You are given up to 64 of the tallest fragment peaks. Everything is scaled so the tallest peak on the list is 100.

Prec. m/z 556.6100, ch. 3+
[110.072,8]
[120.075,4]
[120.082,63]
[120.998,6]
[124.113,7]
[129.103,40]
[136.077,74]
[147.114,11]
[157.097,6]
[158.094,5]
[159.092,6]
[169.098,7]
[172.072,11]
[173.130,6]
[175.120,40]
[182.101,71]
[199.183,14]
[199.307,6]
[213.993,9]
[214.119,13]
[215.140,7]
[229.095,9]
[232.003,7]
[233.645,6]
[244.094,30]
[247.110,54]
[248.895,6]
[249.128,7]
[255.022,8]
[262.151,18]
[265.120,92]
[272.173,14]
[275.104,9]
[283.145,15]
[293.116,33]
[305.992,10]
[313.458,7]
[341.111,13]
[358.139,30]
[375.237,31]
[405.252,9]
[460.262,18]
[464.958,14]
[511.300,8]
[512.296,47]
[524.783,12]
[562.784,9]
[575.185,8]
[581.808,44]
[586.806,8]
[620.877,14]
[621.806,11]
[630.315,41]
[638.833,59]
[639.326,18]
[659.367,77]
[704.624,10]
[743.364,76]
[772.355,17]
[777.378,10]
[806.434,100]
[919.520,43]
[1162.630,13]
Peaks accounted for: y1+ +R = 175.120; y2+ +S = 262.151; y3+ +L = 375.237; y4+ +H = 512.296; y5+ +F = 659.367; y6+ +F = 806.434; y7+ +L = 919.520; y7++ = 460.262; y8++ +E = 524.783; y10++ +GG = 581.808; y11++ +N = 638.833; b2+ +EY = 293.116; y1-NH3+ = 158.094; y11-NH3++ = 630.315; b2-H2O+ = 275.104; a2+ = 265.120; internal NG = 172.072; internal VN = 214.119; internal NGG = 229.095; internal GGE = 244.094; internal NGGE = 358.139; Imm-H = 110.072; Imm-F = 120.082; Imm-Y = 136.077
Peptide call: EYVNGGELFFHLSR
How sure: 90%
Modified residues: none | Chemical formula: C77H110N20O22 | Calculated mass: 1666.8104 Da | Bonds covered: 11 of 13 | Protein match: RAC-gamma serine/threonine-protein kinase (AKT3, Q9Y243) | Protein's organism: Homo sapiens | Neutral mass: 1666.808 Da

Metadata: The sample was obtained from Homo sapiens. Fragmentation mode: HCD.